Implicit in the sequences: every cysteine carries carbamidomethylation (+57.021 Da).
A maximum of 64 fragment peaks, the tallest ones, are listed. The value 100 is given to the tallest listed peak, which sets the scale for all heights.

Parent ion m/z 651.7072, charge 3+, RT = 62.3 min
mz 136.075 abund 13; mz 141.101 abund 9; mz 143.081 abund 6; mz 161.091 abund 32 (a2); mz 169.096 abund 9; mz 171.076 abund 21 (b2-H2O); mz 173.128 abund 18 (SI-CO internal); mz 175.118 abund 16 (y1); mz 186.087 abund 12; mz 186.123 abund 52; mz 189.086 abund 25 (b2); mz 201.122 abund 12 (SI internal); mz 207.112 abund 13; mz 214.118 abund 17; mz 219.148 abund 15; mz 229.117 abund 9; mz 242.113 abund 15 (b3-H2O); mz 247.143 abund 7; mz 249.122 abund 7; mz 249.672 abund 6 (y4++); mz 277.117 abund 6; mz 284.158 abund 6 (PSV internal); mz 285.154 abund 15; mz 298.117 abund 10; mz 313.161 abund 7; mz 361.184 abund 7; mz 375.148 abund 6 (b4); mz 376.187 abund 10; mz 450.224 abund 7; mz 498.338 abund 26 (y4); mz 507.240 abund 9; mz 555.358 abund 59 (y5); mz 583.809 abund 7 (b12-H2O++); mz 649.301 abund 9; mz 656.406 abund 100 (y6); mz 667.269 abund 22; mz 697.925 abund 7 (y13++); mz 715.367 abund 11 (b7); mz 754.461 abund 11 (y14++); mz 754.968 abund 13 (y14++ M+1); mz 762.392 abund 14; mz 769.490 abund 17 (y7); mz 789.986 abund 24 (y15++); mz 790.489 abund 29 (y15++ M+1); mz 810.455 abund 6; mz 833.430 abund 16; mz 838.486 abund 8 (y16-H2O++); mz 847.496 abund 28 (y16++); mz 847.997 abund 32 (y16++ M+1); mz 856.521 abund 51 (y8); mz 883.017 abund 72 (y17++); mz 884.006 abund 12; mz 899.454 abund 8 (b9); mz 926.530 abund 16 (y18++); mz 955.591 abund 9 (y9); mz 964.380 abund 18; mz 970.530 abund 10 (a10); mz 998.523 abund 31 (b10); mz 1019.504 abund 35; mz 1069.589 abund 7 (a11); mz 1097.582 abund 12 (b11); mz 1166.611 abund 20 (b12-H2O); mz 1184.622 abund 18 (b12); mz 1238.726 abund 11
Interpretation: TSADALRPSVVSITGPLIR (prob. 0.99)
Modifications: none
Molecular formula: C85H149N25O27
Precursor error: -2.9 ppm
Intensity explained: 67%
Bond coverage: 15 of 18
Source protein: Stalled ribosome sensor GCN1 (GCN1, Q92616)
Protein positions: 2294-2312
Species: Homo sapiens
Measured neutral mass: 1952.100 Da

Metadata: The analysed material came from Homo sapiens. Recorded for this sample: strain: HCA2-hTert; material: primary fibroblasts; genotype: ATG7 knockout; treatment: heavy SILAC labeling (13C6 Arg, 13C6 Lys); time: 6 days of labeling; medium: SILAC MEM with 15% dialyzed FBS; setting: confluent quiescent culture. Dissociation method: HCD.